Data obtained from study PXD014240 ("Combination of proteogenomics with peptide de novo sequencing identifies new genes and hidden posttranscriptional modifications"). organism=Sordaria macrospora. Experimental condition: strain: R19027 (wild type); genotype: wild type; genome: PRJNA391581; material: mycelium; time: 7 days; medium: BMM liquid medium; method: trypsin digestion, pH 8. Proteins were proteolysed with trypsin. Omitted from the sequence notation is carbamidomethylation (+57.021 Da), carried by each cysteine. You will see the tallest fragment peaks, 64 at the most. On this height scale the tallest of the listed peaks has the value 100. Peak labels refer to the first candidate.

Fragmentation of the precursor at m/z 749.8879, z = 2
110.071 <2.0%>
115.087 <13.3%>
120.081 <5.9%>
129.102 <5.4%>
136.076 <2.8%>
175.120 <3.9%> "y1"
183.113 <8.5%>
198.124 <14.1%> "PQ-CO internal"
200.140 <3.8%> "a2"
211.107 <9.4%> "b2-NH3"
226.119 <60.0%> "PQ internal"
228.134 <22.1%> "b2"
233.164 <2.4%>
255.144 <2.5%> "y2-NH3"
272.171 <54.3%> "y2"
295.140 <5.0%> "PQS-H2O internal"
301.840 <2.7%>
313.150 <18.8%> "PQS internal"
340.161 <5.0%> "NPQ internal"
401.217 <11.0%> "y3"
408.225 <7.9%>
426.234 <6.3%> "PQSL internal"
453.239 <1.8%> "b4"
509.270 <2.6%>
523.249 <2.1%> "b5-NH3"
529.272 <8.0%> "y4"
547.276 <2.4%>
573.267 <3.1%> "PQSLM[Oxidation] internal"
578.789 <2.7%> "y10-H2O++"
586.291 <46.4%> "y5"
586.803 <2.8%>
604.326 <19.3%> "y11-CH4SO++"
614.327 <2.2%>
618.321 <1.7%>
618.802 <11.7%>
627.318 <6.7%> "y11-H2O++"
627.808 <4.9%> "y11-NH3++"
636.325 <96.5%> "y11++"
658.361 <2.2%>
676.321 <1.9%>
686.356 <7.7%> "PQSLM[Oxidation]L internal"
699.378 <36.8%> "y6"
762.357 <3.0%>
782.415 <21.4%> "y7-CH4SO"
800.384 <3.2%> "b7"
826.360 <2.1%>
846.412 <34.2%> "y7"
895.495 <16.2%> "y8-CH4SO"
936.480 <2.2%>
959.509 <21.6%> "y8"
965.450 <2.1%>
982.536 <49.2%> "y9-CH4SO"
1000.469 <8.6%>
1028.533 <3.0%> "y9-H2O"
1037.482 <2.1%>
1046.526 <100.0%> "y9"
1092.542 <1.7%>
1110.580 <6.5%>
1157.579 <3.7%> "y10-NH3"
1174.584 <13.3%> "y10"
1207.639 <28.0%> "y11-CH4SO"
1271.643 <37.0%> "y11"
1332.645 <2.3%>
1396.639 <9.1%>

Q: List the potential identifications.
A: INPQSLM[Oxidation]LGQEPR
Assignment confidence: 99%
Close rivals: none close

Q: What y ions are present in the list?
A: y1, y2, y3, y4, y5, y6, y7, y8, y9, y10 and y11.